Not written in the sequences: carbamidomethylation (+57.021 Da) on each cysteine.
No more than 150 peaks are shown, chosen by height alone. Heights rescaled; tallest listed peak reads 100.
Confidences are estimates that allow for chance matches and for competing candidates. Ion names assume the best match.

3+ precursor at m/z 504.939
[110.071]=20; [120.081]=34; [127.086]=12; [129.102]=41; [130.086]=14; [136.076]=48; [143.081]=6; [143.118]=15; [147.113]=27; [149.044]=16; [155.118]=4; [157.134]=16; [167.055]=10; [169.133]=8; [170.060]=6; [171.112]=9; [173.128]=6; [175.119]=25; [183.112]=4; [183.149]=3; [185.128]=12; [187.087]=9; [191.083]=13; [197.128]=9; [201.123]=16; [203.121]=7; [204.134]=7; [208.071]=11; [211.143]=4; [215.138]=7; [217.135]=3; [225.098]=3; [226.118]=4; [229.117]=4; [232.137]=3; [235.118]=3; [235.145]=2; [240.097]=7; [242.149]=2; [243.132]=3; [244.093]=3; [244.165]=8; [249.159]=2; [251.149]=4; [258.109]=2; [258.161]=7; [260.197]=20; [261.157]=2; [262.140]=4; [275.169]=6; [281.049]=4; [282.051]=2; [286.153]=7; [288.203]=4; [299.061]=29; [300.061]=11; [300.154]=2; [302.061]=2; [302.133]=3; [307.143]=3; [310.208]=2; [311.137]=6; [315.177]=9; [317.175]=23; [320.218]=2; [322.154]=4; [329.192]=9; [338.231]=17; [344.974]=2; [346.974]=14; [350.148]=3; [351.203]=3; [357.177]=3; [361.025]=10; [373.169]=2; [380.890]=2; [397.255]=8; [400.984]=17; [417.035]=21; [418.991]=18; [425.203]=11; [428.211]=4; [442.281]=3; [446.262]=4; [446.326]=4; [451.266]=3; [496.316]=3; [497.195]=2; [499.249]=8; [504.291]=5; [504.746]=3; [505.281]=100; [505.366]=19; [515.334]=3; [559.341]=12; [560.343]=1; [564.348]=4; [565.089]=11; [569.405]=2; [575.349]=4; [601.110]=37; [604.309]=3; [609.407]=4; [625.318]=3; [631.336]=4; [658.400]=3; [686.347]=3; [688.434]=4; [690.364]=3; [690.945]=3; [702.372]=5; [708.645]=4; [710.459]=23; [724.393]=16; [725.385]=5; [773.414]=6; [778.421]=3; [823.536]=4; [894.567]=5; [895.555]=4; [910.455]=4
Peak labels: 129.102 = y1-H2O, 130.086 = y1-NH3, 143.118 = a2, 147.113 = y1, 171.112 = b2, 204.134 = y2, 275.169 = y3, 300.154 = b3, 428.211 = b4, 499.249 = b5, 631.336 = y6, 702.372 = y7, 773.414 = y8
Best hit: AVEQALQAANELAGK
Estimated confidence: 90%
Next best: none
Modifications: none
Molecular formula: C64H109N19O23
Theoretical neutral mass: 1511.7944 Da
Intensity explained: 13%
Protein match: Pyruvate dehydrogenase E1 component subunit beta (PDHB, A0A7M6UMZ6)
Measured neutral mass: 1511.795 Da
Order not fixed by the main ion series: A1-V2, L6-Q7, N10-L12

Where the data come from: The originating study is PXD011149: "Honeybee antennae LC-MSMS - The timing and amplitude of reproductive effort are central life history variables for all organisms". This one is from Apis mellifera. The sample was digested using trypsin. Acquisition instrument: Q Exactive.